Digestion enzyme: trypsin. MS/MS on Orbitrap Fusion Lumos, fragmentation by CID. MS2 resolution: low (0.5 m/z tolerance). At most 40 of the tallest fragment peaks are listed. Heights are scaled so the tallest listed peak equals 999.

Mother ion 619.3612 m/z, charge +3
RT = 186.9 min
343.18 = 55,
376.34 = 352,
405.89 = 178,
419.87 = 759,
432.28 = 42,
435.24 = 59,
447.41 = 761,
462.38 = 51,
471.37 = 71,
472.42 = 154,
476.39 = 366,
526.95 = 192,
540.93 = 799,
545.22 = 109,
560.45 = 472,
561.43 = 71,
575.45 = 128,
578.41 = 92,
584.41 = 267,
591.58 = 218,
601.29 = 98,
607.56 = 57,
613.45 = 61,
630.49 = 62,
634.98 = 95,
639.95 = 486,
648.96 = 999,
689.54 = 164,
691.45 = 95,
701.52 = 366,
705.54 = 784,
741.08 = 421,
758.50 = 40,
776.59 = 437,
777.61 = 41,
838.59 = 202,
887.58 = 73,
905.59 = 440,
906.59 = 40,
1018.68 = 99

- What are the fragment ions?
  376.34 -> y1 +K(+229.16); 447.41 -> y2 +A; 560.45 -> y3 +L; 689.54 -> y4 +E; 776.59 -> y5 +S; 905.59 -> y6 +E; 1018.68 -> y7 +I; 578.41 -> y8++ +H; 630.49 -> b3 +(+229.16)-TWL; 701.52 -> b4 +A; 838.59 -> b5 +H; 419.87 -> b5++; 476.39 -> b6++ +I; 540.93 -> b7++ +E; 584.41 -> b8++ +S; 648.96 -> b9++ +E; 705.54 -> b10++ +L; 741.08 -> b11++ +A; 758.50 -> y5-H2O; 887.58 -> y6-H2O; 575.45 -> b8-H2O++; 639.95 -> b9-H2O++; 561.43 -> y3 isotope; 777.61 -> y5 isotope; 906.59 -> y6 isotope

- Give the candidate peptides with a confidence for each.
  (+229.16)-TWLAHIESELAK(+229.16)
How sure: very high

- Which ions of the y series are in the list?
  y1, y2, y3, y4, y5, y6, y7 and y8.

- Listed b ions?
  b3, b4, b5, b6, b7, b8, b9, b10 and b11.